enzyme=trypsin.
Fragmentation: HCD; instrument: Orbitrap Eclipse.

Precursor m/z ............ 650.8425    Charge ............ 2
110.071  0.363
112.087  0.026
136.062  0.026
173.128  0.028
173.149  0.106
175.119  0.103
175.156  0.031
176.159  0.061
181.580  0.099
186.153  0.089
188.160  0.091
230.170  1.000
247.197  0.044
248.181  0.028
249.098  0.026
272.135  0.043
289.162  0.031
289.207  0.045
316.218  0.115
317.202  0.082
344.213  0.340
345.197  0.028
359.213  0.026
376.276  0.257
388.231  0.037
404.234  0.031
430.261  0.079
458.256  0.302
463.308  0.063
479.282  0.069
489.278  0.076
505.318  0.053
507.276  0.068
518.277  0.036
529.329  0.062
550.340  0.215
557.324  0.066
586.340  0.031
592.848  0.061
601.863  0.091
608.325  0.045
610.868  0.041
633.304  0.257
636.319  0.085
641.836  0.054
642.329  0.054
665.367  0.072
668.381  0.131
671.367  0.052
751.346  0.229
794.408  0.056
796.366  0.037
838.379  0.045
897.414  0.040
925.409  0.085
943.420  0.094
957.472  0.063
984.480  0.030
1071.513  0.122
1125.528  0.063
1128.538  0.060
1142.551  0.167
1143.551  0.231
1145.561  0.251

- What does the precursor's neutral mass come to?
  1299.670 Da, the result of (m/z minus 1.00728) times 2.

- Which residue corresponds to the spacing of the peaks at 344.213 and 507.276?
  Gap of 163.063 observed, consistent with residue mass 163.063 for tyrosine (Y).

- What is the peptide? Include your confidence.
  [TMT6plex]-NYEDSSK[TMT6plex] (high)

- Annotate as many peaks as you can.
    230.170 intact tag
  316.218 a1
  344.213 b1
  376.276 y1
  463.308 y2
  479.282 a2
  507.276 b2
  550.340 y3
  608.325 a3
  636.319 b3
  641.836 prec-18^2
  642.329 prec-17^2
  665.367 y4
  751.346 b4
  794.408 y5
  838.379 b5
  897.414 a6
  925.409 b6
  957.472 y6

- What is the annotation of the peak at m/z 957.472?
  Identity of m/z 957.472: y6 - the last 6 residues (YEDSSK), charge 1+.

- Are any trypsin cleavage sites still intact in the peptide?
  Count: 0.